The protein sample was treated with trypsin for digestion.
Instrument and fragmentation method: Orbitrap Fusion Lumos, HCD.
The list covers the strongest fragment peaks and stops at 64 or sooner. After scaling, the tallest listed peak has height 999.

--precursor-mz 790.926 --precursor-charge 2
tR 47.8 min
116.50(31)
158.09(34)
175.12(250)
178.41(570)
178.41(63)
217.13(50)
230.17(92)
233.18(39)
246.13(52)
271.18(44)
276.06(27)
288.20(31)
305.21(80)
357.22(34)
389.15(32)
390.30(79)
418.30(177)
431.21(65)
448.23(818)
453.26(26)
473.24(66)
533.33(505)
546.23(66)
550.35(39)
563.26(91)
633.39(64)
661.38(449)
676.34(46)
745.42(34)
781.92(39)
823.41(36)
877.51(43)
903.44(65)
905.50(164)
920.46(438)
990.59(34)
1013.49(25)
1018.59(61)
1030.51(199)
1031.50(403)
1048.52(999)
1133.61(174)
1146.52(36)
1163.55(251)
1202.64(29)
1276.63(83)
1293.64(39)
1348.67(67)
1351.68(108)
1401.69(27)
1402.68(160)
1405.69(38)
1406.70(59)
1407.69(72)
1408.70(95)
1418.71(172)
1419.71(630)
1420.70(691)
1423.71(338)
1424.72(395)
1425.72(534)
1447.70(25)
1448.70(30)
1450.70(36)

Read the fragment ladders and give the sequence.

A neutral mass of 1579.837 Da follows from the precursor at m/z 790.926 with charge 2+.

Beginning at water plus a proton (19.018), read the y ions from the C-terminus:
y1 175.12: +156.10 = R
y2 288.20: +113.08 = L/I
y3 448.23: +160.03 = C(+57.02)
y4 563.26: +115.03 = D
y5 676.34: +113.08 = L/I
y6 823.41: +147.07 = F
y7 920.46: +97.05 = P
y8 1048.52: +128.06 = Q
y9 1163.55: +115.03 = D
Remaining mass between the last y ion and MH+: 417.29 = L/I with the terminal +304.21

From a start of one proton (1.007), the b ions read from the N-terminal end:
b1 418.30: +417.29 = L/I with the terminal +304.21
b2 533.33: +115.03 = D
b3 661.38: +128.05 = Q
b5 905.50: +244.12 = a mass that would fit F + P, or L/I + M
b6 1018.59: +113.09 = L/I
b7 1133.61: +115.02 = D
b8 1293.64: +160.03 = C(+57.02)
Final b -> MH+ less water: 269.19 = a mass that would fit L/I + R

Assigned peptide (tmtpro)-LDQPFIDC(cam)IR, theoretical mass 1579.835 Da. Telling L from I takes more than these masses.

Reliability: 0.99
Ion assignments: 158.09 y1-NH3 | 175.12 y1 | 271.18 y2-NH3 | 276.06 int(DC(cam)) | 288.20 y2 | 305.21 tag ion | 389.15 int(IDC(cam)) | 390.30 a1 | 418.30 b1 | 431.21 y3-NH3 | 448.23 y3 | 473.24 int(PFID) | 533.33 b2 | 546.23 y4-NH3 | 563.26 y4 | 633.39 a3 | 661.38 b3 | 676.34 y5 | 781.92 prec-H2O++ | 823.41 y6 | 877.51 a5 | 903.44 y7-NH3 | 905.50 b5 | 920.46 y7 | 990.59 a6 | 1018.59 b6 | 1030.51 y8-H2O | 1031.50 y8-NH3 | 1048.52 y8 | 1133.61 b7 | 1146.52 y9-NH3 | 1163.55 y9 | 1293.64 b8